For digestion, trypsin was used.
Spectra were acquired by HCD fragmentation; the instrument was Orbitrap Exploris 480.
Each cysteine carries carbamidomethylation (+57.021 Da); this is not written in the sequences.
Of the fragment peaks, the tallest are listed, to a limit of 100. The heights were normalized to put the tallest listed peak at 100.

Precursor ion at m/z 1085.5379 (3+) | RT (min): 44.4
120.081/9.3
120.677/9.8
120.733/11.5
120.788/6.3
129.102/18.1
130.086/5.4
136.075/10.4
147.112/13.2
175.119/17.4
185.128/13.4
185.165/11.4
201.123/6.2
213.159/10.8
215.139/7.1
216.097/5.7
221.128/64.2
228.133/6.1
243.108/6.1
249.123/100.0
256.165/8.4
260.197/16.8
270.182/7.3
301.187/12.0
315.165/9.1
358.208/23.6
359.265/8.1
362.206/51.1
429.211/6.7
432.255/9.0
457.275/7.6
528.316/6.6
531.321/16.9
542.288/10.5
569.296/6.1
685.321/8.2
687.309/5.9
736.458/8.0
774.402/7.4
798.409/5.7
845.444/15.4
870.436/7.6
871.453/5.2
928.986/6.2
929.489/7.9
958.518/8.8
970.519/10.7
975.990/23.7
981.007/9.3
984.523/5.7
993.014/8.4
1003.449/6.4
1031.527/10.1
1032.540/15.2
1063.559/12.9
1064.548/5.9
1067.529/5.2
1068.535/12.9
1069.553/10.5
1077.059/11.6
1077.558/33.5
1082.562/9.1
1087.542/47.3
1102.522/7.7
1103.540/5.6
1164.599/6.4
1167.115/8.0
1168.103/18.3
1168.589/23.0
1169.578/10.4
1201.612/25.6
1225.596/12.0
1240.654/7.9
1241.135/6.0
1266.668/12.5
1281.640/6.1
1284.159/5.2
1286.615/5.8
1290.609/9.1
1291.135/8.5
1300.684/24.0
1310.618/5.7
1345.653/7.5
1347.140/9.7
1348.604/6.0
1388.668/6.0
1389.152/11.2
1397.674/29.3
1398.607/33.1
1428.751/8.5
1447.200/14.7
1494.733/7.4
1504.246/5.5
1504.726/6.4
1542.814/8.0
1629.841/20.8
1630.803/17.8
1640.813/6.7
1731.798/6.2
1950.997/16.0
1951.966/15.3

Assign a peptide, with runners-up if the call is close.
{"TFIVTNEDGSETPRVDSIETPDDYTLVIK": 0.99}

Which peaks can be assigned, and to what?
147.112 -> y1 +K; 260.197 -> y2 +I; 359.265 -> y3 +V; 736.458 -> y6 +YTL; 1063.559 -> y9 +PDD; 1164.599 -> y10 +T; 981.007 -> y17^2; 1031.527 -> y18^2 +T; 1168.103 -> y21^2 +GSE; 1225.596 -> y22^2 +D; 1347.140 -> y24^2 +NE; 1397.674 -> y25^2 +T; 1447.200 -> y26^2 +V; 249.123 -> b2 +TF; 362.206 -> b3 +I; 129.102 -> y1-H2O; 130.086 -> y1-NH3; 845.444 -> y15-H2O^2; 1087.542 -> y19-NH3^2; 1388.668 -> y25-H2O^2; 1389.152 -> y25-NH3^2; 1494.733 -> y27-H2O^2; 221.128 -> a2; 315.165 -> internal VTN; 120.081 -> F immonium; 136.075 -> Y immonium
Likely co-fragmented peptide: LAAETTTSFGIVIPDSAGEKPDQGEVIAVGPGK/3 at m/z 1085.57, with 185.128 -> b2; 256.165 -> b3; 301.187 -> y3; 358.208 -> y4; 457.275 -> y5; 528.316 -> y6; 1266.668 -> y13